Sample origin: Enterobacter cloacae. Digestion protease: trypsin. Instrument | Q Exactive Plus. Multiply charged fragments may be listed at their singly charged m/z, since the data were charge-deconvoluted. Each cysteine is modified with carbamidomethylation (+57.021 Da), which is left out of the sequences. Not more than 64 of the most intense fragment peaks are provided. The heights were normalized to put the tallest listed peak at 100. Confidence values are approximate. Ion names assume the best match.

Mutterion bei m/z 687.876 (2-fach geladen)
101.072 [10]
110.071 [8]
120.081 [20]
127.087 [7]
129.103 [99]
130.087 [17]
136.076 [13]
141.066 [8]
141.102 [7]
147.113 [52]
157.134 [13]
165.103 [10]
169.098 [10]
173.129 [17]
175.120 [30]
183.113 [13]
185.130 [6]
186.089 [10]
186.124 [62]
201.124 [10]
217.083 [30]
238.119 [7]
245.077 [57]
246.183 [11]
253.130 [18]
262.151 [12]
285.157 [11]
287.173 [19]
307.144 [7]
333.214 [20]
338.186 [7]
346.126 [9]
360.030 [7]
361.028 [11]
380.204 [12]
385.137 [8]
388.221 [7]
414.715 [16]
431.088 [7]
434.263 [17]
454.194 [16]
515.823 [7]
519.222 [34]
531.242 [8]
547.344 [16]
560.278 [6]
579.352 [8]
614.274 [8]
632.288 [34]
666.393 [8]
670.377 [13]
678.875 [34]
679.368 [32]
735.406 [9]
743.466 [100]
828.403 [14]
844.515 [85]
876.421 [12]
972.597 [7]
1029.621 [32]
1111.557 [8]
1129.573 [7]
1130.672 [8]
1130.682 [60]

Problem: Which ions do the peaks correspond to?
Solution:
* 743.466 = y7
* 129.103 = y1-H2O
* 844.515 = y8
* 186.124 = internal GK
* 1130.682 = y11
* 245.077 = b2
* 147.113 = y1
* 678.875 = parent-H2O²⁺
* 632.288 = b6
* 1029.621 = y10
* 679.368 = parent-NH3²⁺
* 217.083 = a2
* 333.214 = y3
* 287.173 = internal TGK
* 434.263 = y4
* 130.087 = y1-NH3
* 547.344 = y5
* 414.715 = b8²⁺
* 828.403 = b8
* 246.183 = y2
* 346.126 = b3
* 614.274 = b6-H2O
* 531.242 = b5
* 1111.557 = b11-H2O
* 385.137 = b4-H2O
* 1129.573 = b11
* 972.597 = y9
* 388.221 = internal TGKT

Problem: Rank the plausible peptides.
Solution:
1) DETGKTPVLTSVK | secure